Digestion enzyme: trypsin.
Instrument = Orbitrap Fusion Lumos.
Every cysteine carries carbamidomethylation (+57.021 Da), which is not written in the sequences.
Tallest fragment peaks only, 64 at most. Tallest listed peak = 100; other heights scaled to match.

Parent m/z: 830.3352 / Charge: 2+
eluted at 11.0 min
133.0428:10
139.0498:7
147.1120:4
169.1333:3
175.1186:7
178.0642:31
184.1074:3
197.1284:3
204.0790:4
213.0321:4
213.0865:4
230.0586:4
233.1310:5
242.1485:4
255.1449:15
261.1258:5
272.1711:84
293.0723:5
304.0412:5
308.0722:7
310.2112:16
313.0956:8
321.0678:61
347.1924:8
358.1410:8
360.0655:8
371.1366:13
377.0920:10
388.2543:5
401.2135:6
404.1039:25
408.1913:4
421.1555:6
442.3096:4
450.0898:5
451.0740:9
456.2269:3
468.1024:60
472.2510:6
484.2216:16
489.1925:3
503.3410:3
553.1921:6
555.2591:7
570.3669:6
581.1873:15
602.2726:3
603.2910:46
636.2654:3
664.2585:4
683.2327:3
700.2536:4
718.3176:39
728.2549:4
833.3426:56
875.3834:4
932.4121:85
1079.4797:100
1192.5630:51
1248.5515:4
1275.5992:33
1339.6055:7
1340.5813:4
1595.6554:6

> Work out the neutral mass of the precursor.
Evaluating 2 × (m/z − 1.00728) gives 1658.656 Da.

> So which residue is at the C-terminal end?
The residue is arginine (R).

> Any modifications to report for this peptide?
Yes, the peptide bears oxidation on M3.

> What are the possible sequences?
CCM[+15.9949]LFVDDMAEPR, 0.99

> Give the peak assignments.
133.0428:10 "a(1)"
139.0498:7 "?"
147.1120:4 "?"
169.1333:3 "?"
175.1186:7 "y(1)"
178.0642:31 "?"
184.1074:3 "?"
197.1284:3 "?"
204.0790:4 "?"
213.0321:4 "?"
213.0865:4 "?"
230.0586:4 "?"
233.1310:5 "int M[+15.9949]L-CO"
242.1485:4 "?"
255.1449:15 "y(2)-NH3"
261.1258:5 "int M[+15.9949]L"
272.1711:84 "y(2)"
293.0723:5 "a(2)"
304.0412:5 "?"
308.0722:7 "int CM[+15.9949]"
310.2112:16 "?"
313.0956:8 "?"
321.0678:61 "b(2)"
347.1924:8 "?"
358.1410:8 "?"
360.0655:8 "?"
371.1366:13 "?"
377.0920:10 "?"
388.2543:5 "?"
401.2135:6 "y(3)"
404.1039:25 "b(3)-CH4SO"
408.1913:4 "int M[+15.9949]LF"
421.1555:6 "int CM[+15.9949]L"
442.3096:4 "?"
450.0898:5 "b(3)-H2O"
451.0740:9 "?"
456.2269:3 "?"
468.1024:60 "b(3)"
472.2510:6 "y(4)"
484.2216:16 "?"
489.1925:3 "?"
503.3410:3 "?"
553.1921:6 "a(4)"
555.2591:7 "?"
570.3669:6 "?"
581.1873:15 "b(4)"
602.2726:3 "?"
603.2910:46 "y(5)"
636.2654:3 "?"
664.2585:4 "b(5)-CH4SO"
683.2327:3 "?"
700.2536:4 "?"
718.3176:39 "y(6)"
728.2549:4 "b(5)"
833.3426:56 "y(7)"
875.3834:4 "?"
932.4121:85 "y(8)"
1079.4797:100 "y(9)"
1192.5630:51 "y(10)"
1248.5515:4 "?"
1275.5992:33 "y(11)-CH4SO"
1339.6055:7 "y(11)"
1340.5813:4 "?"
1595.6554:6 "?"

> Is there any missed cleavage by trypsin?
None were missed.

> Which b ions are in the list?
b2, b3, b4 and b5.

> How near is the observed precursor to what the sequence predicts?
Computed m/z 830.3353, giving -0.2 ppm error.